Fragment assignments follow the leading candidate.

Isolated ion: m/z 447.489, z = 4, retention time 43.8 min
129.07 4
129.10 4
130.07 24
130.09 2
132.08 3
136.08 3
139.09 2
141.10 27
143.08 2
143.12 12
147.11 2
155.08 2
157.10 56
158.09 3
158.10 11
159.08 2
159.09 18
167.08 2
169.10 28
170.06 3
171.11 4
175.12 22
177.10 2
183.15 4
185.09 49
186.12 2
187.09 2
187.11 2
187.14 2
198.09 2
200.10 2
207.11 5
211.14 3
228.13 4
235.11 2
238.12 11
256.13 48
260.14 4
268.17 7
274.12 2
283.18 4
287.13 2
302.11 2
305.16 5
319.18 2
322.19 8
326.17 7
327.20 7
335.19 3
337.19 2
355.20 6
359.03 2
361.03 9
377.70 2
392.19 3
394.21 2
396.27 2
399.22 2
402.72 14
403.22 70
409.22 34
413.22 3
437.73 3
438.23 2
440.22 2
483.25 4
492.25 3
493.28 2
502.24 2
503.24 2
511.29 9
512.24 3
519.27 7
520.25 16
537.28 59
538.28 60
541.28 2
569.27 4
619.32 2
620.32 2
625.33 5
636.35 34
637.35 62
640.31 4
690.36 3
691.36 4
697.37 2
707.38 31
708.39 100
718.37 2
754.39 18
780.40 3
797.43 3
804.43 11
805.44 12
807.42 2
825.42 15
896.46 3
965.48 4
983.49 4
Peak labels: y1 +R at 175.12 | y2 +F at 322.19 | y3 +S at 409.22 | y4 +Q at 537.28 | y5 +V at 636.35 | y6 +A at 707.38 | y7 +P at 804.43 | y7++ at 402.72 | b1 +(+57.02)-K at 186.12 | b2 +P at 283.18 | b4 +ID at 511.29 | b5 +W at 697.37 | b6 +G at 754.39 | b6++ at 377.70 | b7 +A at 825.42 | b7++ at 413.22 | b8 +A at 896.46 | b9 +S at 983.49 | b9++ at 492.25 | y1-NH3 at 158.09 | y2-NH3 at 305.16 | y3-NH3 at 392.19 | y4-H2O at 519.27 | y4-NH3 at 520.25 | y4-H2O++ at 260.14 | y5-NH3 at 619.32 | y6-NH3 at 690.36 | y7-NH3++ at 394.21 | b4-H2O at 493.28 | b7-H2O at 807.42 | b8-NH3++ at 440.22 | b9-H2O at 965.48 | b9-H2O++ at 483.25 | a7 at 797.43 | int(GAA) at 200.10 | int(ASP-H2O) at 238.12 | int(ASP) at 256.13 | int(PAV) at 268.17 | int(PID) at 326.17 | int(SPAV) at 355.20 | int(PIDWG) at 569.27 | int(PIDWGA) at 640.31 | W immonium at 159.09
Peptide: (+57.02)-KPIDWGAASPAVQSFR (confidence 70%); else K(+57.02)PIDWGAASPAVQSFR (confidence 10%); else anything else (confidence 20%)
The peaks do not settle the modification site.
Measured neutral mass: 1785.927 Da

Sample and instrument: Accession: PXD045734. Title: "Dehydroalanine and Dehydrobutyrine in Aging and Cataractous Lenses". Sample species: Homo sapiens. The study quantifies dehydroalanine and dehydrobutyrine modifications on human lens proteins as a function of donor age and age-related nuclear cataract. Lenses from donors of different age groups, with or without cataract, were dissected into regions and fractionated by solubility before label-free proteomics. Proteins were proteolysed with trypsin. The measurements used Q Exactive as the mass spectrometer and HCD for fragmentation.